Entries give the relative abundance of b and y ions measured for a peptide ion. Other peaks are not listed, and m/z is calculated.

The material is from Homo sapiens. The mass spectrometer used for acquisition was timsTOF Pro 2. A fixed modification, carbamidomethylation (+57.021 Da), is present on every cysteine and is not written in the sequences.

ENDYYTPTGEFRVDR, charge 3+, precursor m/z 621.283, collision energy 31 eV
-----
• 411.217=45% y6++
• 439.728=47% y7++
• 490.251=41% y8++
• 538.778=100% y9++
• 589.302=92% y10++
• 670.833=89% y11++
• 752.365=53% y12++
• 786.294=12% b6
• 809.878=65% y13++
• 866.900=77% y14++
-----

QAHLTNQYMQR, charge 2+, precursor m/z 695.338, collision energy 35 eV
-----
• 303.178=19% y2
• 337.162=68% b3
• 434.218=84% y3
• 450.246=36% b4
• 551.294=28% b5
• 597.281=46% y4
• 665.337=8% b6
• 725.340=40% y5
• 839.383=19% y6
• 940.431=100% y7
• 956.458=7% b8
• 1053.515=58% y8
• 1190.573=70% y9
-----

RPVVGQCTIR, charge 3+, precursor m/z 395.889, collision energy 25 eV
-----
• 288.203=64% y2
• 353.230=77% b3
• 389.251=51% y3
• 452.298=81% b4
• 509.319=64% b5
• 549.281=81% y4
• 637.378=57% b6
• 677.340=100% y5
• 734.361=27% y6
-----

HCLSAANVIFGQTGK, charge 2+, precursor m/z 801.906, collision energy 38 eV
-----
• 298.097=42% b2
• 411.181=27% b3
• 490.262=100% y5
• 498.213=28% b4
• 637.330=81% y6
• 750.414=36% y7
• 754.330=12% b7
• 853.398=14% b8
• 966.483=70% b9
• 1034.563=14% y10
• 1192.632=60% y12
• 1305.716=30% y13
-----

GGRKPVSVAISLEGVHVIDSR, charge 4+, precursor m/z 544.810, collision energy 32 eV
-----
• 262.151=66% y2
• 271.151=29% b3
• 363.698=86% y6++
• 377.178=39% y3
• 441.743=30% y8++
• 490.262=30% y4
• 496.299=54% b5
• 526.814=82% b11++
• 562.807=100% y10++
• 589.330=74% y5
• 595.367=11% b6
• 662.865=63% y12++
• 676.388=11% b14++
• 682.399=59% b7
• 726.389=40% y6
• 852.505=25% b9
• 882.479=13% y8
• 889.494=11% y17++
• 1011.522=13% y9
• 1124.606=47% y10
• 1211.638=67% y11
-----

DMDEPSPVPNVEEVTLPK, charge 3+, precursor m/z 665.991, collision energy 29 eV
-----
• 458.297=100% y4
• 557.366=19% y5
• 686.408=21% y6
• 1310.557=45% b12
-----